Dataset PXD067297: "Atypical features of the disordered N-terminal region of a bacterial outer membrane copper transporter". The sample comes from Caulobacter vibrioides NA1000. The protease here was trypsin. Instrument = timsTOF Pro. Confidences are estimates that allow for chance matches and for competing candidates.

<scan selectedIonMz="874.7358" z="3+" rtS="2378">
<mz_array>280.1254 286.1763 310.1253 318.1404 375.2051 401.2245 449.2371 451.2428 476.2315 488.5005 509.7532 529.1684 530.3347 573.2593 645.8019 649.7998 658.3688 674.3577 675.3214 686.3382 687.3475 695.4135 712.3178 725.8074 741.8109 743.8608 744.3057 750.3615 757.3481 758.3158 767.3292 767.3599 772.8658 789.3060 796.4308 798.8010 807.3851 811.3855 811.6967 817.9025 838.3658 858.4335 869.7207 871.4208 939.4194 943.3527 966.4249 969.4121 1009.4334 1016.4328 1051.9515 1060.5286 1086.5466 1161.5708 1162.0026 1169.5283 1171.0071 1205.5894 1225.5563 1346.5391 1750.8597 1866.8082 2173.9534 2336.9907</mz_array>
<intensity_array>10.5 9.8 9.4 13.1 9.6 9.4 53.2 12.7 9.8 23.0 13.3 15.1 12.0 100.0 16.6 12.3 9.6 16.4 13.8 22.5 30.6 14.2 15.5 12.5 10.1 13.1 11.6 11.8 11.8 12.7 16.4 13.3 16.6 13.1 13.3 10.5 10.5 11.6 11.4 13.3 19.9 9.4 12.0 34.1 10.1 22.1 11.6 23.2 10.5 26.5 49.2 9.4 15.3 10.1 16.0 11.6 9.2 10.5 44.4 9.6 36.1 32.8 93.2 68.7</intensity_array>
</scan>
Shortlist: {"TALYAATEEMHDEAAFNALPEGDR": 0.90}
Modified residues: none; Molecular formula: C112H168N30O41S; Theoretical neutral mass: 2621.1704 Da; Precursor error: +5.8 ppm; Share of listed intensity explained: 44%; Bonds covered: 10 of 23; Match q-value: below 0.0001; Order not shown by the fragments: T1-A2, T7-A14, N17-A18, P20-R24
Fragment ions:
m/z 573.2593: y5+
m/z 2173.9534: y20+
m/z 2336.9907: y21+
m/z 449.2371: b4+
m/z 1051.9515: y19++
m/z 1225.5563: y22++
m/z 871.4208: y8+
m/z 1016.4328: y18++
m/z 686.3382: y6+
m/z 674.3577: b7-H2O+
m/z 767.3292: b14++
m/z 509.7532: y9++
m/z 758.3158: b14-H2O++
m/z 286.1763: b3+